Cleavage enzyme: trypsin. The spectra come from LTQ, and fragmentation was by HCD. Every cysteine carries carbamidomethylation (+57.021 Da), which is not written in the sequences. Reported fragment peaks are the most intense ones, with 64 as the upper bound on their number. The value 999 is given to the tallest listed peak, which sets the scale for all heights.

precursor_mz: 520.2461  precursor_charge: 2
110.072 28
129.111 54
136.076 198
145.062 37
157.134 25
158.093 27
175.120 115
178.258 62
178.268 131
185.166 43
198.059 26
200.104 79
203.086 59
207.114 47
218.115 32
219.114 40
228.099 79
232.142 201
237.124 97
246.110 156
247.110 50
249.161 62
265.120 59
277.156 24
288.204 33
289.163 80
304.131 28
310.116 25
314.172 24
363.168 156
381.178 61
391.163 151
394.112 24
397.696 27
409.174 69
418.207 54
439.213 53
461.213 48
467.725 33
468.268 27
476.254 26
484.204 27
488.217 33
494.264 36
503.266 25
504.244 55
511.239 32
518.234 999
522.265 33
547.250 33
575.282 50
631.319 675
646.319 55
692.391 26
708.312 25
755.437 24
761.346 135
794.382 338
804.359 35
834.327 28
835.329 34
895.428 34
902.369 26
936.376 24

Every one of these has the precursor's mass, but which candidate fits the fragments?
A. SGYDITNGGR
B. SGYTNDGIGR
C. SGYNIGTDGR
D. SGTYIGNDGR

Candidate D. Ion matches (b and y): 6 for A, 6 for B, 4 for C and 11 for D.

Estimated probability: 0.99
What each peak is: 136.076 imm. Y; 145.062 b2; 158.093 y1-NH3; 175.120 y1; 218.115 a3; 228.099 b3-H2O; 232.142 y2; 237.124 internal-TY-CO; 246.110 b3; 247.110 internal-TY-H2O; 249.161 internal-YI-CO; 265.120 internal-TY; 277.156 internal-YI; 381.178 a4; 391.163 b4-H2O; 397.696 y7^2+; 409.174 b4; 439.213 y8-H2O^2+; 461.213 y4; 467.725 y9-H2O^2+; 504.244 b5-H2O; 511.239 parent-H2O^2+; 518.234 y5; 631.319 y6; 794.382 y7; 895.428 y8